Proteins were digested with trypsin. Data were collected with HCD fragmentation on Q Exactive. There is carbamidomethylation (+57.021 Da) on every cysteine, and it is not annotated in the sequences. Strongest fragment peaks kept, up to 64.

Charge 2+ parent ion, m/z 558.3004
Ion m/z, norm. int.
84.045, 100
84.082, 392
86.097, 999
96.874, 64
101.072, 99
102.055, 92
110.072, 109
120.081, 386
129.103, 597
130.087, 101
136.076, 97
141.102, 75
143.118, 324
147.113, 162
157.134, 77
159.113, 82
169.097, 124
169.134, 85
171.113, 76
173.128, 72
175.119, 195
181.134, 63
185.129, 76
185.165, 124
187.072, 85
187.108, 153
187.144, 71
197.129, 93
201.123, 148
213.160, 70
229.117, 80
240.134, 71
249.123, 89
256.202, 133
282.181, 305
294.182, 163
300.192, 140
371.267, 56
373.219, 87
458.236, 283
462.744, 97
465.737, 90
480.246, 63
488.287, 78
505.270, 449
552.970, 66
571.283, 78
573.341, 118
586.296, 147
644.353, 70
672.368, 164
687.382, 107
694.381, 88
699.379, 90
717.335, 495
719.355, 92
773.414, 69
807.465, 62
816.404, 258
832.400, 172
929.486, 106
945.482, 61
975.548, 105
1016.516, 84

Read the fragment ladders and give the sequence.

The neutral mass calculated from the precursor m/z 558.3004 and charge 2+ is 1114.586 Da.

y ions: C-terminus first, starting mass water plus a proton (19.018):
y1 175.119: +156.101 = R
y? 458.236: +283.117 = a gap, perhaps P + W
y? 586.296: +128.060 = Q
y? 717.335: +131.039 = M
y? 816.404: +99.069 = V
y? 929.486: +113.082 = L/I
y? 1016.516: +87.030 = S
Delta mass, final y ion to intact peptide (MH+): 99.08 = V

b series from the N-terminal end, starting value H+ (1.007):
b2 187.108: +186.101 = a gap, perhaps S + V
b3 300.192: +113.084 = L/I

Result: VSLVMQ{283.117}R, incomplete where a mass is shown. I and L are not distinguished.

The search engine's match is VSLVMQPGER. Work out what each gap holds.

PGE weighs 283.117, for the gap of 283.117.
The whole peptide comes to 1114.580 Da, against 1114.586 measured.

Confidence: 0.99
Ions assigned: 84.045 Imm-E-H2O, 86.097 Imm-L/I, 101.072 Imm-Q, 102.055 Imm-E, 159.113 a2, 169.097 b2-H2O, 175.119 y1, 187.108 b2, 282.181 b3-H2O, 300.192 b3, 458.236 y4, 586.296 y5, 717.335 y6, 816.404 y7, 929.486 y8, 1016.516 y9